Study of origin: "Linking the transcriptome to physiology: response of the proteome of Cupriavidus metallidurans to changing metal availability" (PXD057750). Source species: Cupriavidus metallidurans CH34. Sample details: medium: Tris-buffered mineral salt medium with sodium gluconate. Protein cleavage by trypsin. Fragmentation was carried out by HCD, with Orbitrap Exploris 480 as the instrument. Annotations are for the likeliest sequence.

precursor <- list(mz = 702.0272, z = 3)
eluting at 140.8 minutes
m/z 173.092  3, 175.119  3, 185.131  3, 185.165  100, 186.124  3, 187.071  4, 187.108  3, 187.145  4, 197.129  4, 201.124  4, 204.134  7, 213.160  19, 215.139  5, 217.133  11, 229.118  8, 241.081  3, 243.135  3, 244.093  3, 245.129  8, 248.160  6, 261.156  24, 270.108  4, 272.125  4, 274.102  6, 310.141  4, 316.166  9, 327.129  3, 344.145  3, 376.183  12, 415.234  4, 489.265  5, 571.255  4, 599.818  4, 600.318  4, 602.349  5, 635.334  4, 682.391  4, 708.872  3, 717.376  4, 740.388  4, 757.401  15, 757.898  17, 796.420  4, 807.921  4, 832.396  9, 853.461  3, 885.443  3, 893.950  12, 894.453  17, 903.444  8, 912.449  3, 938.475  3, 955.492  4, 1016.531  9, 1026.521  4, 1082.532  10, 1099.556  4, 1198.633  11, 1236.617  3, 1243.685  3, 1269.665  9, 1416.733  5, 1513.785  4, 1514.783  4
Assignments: {"204.134": "y2 +GK", "261.156": "y3 +G", "376.183": "y4 +D", "489.265": "y5 +L", "602.349": "y6 +L", "717.376": "y7 +D", "832.396": "y8 +D", "903.444": "y9 +A", "1016.531": "y10 +L", "213.160": "b2 +LV", "186.124": "y2-18", "187.108": "y2-17", "185.165": "a2", "187.071": "int AD", "201.124": "int DL-28", "217.133": "int PF-28", "229.118": "int DL", "245.129": "int PF", "272.125": "int VGD", "274.102": "int GDT", "316.166": "int PFA", "344.145": "int DDL", "415.234": "int PFAV"}
Proposed sequence: LVGDTPFAVM(cam)LADDLLDGGK
Probability: 15%
Not ruled out: LVGD(cam)TPFAVMLADDLLDGGK - 5%; (cam)-LVGDTPFAVMLADDLLDGGK - 5%
The peaks do not settle the modification site.